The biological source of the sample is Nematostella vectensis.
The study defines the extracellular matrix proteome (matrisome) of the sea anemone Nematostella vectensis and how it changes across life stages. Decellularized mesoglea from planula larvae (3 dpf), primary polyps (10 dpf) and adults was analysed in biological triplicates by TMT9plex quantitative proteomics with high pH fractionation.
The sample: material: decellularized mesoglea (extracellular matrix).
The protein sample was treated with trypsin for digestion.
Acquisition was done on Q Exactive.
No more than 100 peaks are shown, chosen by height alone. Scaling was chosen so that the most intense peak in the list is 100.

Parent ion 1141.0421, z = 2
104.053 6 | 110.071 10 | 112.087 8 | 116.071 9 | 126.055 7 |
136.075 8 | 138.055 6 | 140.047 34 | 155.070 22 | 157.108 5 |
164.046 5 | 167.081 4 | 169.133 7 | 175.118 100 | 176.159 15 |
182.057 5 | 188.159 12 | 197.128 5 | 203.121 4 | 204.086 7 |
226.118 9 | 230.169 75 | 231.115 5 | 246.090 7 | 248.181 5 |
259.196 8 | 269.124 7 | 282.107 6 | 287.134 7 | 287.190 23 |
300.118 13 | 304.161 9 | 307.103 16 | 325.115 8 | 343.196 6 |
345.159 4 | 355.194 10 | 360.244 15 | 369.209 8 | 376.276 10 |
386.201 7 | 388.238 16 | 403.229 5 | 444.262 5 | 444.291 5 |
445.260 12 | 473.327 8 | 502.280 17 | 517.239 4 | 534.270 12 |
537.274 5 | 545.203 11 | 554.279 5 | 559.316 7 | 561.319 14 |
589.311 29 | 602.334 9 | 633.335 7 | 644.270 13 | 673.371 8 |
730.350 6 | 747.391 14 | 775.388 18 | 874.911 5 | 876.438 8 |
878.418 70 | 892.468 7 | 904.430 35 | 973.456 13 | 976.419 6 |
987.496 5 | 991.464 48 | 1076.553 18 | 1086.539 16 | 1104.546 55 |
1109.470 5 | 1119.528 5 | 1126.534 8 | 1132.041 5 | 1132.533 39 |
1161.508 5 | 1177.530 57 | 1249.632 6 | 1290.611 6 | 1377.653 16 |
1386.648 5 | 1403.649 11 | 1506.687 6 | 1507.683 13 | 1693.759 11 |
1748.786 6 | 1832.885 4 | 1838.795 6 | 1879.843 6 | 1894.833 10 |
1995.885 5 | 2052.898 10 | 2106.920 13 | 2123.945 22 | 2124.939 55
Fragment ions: y1 +R = 175.118 | y2 +E = 304.161 | y3 +V = 403.229 | y4 +M = 534.270 | y5 +V = 633.335 | y7 +MN = 878.418 | y10 +PSD = 1177.530 | y11 +L = 1290.611 | y12 +S = 1377.653 | y13 +E = 1506.687 | b1 +(+229.16)-G = 287.190 | b2 +T = 388.238 | b3 +G = 445.260 | b4 +G = 502.280 | b5 +S = 589.311 | b6 +W = 775.388 | b7 +E = 904.430 | b8 +S = 991.464 | b9 +L = 1104.546 | b12 +PSD = 1403.649 | y1-H2O = 157.108 | y2-NH3 = 287.134 | y3-NH3 = 386.201 | y4-NH3 = 517.239 | y6-NH3 = 730.350 | y8-NH3 = 976.419 | b8-H2O = 973.456 | b9-H2O = 1086.539 | a1 = 259.196 | a2 = 360.244 | a5 = 561.319 | a6 = 747.391 | a7 = 876.438 | a9 = 1076.553 | p-H2O++ = 1132.041 | p-NH3++ = 1132.533 | VM-CO internal = 203.121 | VM internal = 231.115 | MN internal = 246.090 | PSD-H2O internal = 282.107 | PSD internal = 300.118 | MNV internal = 345.159 | PSDMN internal = 545.203 | PSDMNV internal = 644.270 | Imm-M = 104.053 | Imm-R-NH3 = 112.087 | tag ion = 230.169
ID: (+229.16)-GTGGSWESLPSDMNVMVER
Confidence in the match: confident, 99%
Mods: a TMT 6/10/11-plex tag on the N-terminus
Molecular formula: C93[13C]4H154N25[15N]O33S2
Monoisotopic mass: 2280.0718 Da
Share of listed intensity explained: 64%
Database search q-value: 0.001
Neutral mass: 2280.070 Da